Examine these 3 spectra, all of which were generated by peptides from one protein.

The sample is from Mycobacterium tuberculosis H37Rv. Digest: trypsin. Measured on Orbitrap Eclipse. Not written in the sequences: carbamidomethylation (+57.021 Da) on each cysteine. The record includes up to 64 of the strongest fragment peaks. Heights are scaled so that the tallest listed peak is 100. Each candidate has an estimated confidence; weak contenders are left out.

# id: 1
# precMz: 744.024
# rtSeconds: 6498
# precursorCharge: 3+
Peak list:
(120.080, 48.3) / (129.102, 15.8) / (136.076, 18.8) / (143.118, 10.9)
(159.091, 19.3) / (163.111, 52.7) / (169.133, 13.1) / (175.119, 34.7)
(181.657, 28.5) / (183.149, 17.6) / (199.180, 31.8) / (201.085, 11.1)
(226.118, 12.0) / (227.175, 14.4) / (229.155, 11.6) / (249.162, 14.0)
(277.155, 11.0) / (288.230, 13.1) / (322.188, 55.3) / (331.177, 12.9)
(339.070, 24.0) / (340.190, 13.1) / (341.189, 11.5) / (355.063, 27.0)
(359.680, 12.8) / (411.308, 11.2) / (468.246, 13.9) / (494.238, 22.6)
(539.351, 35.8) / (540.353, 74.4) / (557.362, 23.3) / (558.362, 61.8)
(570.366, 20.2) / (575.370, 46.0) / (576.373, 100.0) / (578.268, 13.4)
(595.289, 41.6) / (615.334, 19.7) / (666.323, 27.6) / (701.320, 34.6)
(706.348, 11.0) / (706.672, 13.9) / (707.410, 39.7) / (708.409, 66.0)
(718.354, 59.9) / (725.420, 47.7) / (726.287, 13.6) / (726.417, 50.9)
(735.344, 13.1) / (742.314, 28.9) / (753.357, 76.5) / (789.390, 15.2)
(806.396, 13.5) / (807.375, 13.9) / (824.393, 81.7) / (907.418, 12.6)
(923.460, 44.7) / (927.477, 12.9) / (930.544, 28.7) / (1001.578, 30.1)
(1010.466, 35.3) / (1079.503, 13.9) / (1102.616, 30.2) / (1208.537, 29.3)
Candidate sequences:
- LLDSSDEFTAEVVASATGDFR 99%
Annotated peaks: 175.119 y1, 322.188 y2, 494.238 y4, 595.289 y5, 666.323 y6, 753.357 y7, 824.393 y8, 923.460 y9, 227.175 b2, 907.418 b8, 1079.503 b10, 1208.537 b11, 578.268 y5-NH3, 735.344 y7-H2O, 807.375 y8-NH3, 199.180 a2, 120.080 imm F

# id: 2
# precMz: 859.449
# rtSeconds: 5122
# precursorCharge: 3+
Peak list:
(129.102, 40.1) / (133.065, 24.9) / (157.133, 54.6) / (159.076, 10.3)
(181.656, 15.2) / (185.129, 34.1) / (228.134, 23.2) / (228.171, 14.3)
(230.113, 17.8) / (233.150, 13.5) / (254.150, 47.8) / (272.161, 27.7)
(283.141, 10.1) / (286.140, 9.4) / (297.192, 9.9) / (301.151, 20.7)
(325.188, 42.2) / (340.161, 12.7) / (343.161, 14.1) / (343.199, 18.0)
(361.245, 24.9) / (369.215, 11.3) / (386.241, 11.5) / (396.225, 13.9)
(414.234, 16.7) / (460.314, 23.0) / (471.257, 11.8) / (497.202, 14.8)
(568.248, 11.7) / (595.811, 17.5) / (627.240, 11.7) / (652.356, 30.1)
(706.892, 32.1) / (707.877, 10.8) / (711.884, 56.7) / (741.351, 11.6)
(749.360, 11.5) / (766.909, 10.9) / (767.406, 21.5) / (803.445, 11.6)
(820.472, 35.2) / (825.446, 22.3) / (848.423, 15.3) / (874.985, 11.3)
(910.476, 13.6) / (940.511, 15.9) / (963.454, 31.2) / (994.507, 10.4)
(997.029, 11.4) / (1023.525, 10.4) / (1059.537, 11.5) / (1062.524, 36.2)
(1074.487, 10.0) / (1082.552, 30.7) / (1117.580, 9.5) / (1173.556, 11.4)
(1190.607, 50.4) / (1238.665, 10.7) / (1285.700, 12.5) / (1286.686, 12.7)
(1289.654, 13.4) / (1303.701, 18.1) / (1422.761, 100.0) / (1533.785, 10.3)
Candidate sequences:
- ALSAAGNGDAVVQPSGAGIHEVDVKIT 99%
Annotated peaks: 233.150 y2, 361.245 y3, 460.314 y4, 803.445 y7, 940.511 y8, 1238.665 y12, 1422.761 y14, 711.884 y14++, 825.446 y16++, 874.985 y17++, 1117.580 y23++, 185.129 b2, 272.161 b3, 343.199 b4, 414.234 b5, 471.257 b6, 1533.785 y15-NH3, 766.909 y15-H2O++, 767.406 y15-NH3++, 254.150 b3-H2O, 325.188 b4-H2O, 396.225 b5-H2O, 157.133 a2, 386.241 a5, 159.076 int(SA), 228.134 int(VQ), 228.171 int(VK), 230.113 int(SAA), 286.140 int(DAV), 343.161 int(GDAV)

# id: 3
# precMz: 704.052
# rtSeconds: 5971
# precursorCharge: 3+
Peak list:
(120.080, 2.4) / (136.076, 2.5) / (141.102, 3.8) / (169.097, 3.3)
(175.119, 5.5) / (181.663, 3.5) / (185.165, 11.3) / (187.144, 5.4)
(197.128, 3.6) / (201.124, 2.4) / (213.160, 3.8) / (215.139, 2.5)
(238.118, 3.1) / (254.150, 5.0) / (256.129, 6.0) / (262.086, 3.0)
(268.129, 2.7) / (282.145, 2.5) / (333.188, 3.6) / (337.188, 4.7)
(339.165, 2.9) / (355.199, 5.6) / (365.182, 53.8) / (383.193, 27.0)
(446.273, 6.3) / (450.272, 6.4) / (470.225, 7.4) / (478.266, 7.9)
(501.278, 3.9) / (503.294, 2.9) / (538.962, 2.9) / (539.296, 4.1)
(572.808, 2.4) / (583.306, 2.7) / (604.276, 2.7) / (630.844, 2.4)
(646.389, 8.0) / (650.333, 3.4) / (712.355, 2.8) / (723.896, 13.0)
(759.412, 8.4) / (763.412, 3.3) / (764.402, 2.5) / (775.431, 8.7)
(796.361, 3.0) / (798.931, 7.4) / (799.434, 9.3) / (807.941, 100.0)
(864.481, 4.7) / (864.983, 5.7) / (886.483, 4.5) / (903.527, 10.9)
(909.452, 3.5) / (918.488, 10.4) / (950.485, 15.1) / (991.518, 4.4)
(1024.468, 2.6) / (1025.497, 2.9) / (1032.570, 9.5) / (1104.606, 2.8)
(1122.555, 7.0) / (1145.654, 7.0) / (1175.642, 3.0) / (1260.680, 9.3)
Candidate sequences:
- [-17.0265]-QGLTLPASVDLEKETVITGR 99%
Annotated peaks: 175.119 y1, 333.188 y3, 446.273 y4, 646.389 y6, 775.431 y7, 903.527 y8, 1032.570 y9, 1145.654 y10, 1260.680 y11, 630.844 y11++, 723.896 y13++, 759.412 y14++, 807.941 y15++, 864.481 y16++, 282.145 b3, 383.193 b4, 798.931 y15-H2O++, 365.182 b4-H2O, 478.266 b5-H2O, 254.150 a3, 355.199 a4, 141.102 int(PA-CO), 169.097 int(PA), 187.144 int(LT-CO), 197.128 int(LT-H2O), 201.124 int(TV), 215.139 int(LT), 238.118 int(PAS-H2O), 256.129 int(PAS), 470.225 int(PASVD), 583.306 int(PASVDL), 799.434 y15-H2O++ 13C, 864.983 y16++ 13C
Further peaks fit a co-eluting peptide: VLSGLDSHQAIDLLM[+15.9949]SQLR, 3+, precursor 704.71. Ions: 213.160 b2, 503.294 y4, 650.333 y5, 763.412 y6, 1104.606 y9, 1175.642 y10

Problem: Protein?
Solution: Uncharacterized protein Rv0814c (sseC2, P0CG95).

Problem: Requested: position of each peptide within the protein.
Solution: QGLTLPASVDLEKETVITGR (7-26), LLDSSDEFTAEVVASATGDFR (42-62), ALSAAGNGDAVVQPSGAGIHEVDVKIT (74-100).

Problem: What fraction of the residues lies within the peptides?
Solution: The coverage comes to 68 of 100 residues, or 68%.